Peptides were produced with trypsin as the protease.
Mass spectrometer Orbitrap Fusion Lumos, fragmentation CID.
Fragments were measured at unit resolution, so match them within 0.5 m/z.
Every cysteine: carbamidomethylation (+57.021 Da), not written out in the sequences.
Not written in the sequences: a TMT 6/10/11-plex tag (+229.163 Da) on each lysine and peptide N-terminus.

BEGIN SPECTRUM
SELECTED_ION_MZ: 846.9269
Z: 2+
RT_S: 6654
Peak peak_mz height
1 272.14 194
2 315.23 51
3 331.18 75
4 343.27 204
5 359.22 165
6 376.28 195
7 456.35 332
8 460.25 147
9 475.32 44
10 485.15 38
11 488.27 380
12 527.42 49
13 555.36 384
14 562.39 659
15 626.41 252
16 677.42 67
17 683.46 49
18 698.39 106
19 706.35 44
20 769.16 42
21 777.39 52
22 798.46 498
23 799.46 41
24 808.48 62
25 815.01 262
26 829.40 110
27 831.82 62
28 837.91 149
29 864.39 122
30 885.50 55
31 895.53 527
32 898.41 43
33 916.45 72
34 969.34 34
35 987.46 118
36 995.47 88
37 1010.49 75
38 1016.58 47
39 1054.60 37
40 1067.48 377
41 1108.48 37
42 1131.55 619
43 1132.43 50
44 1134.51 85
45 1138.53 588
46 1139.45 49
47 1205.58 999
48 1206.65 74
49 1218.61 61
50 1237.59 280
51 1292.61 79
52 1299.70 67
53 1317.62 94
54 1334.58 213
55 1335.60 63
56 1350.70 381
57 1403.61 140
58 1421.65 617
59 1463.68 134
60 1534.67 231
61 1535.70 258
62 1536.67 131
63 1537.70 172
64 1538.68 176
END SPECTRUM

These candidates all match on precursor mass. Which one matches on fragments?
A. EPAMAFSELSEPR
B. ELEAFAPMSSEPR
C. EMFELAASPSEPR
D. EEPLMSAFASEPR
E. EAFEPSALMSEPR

Option D: EEPLMSAFASEPR.

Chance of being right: 99%
Marked peaks:
1205.58	y11
1421.65	b11
488.27	y4 or b2
1334.58	y12
272.14	y2
359.22	b1
837.91	precursor-H2O^2
460.25	a2
1403.61	b11-H2O
864.39	y8
987.46	b7
829.40	b5
698.39	b4
1317.62	y12-NH3
995.47	y9
1134.51	b8
1292.61	b10
331.18	a1
1206.65	y11+i
916.45	b6
1335.60	y12+i
777.39	y7
706.35	y6
898.41	b6-H2O
1108.48	y10
969.34	b7-H2O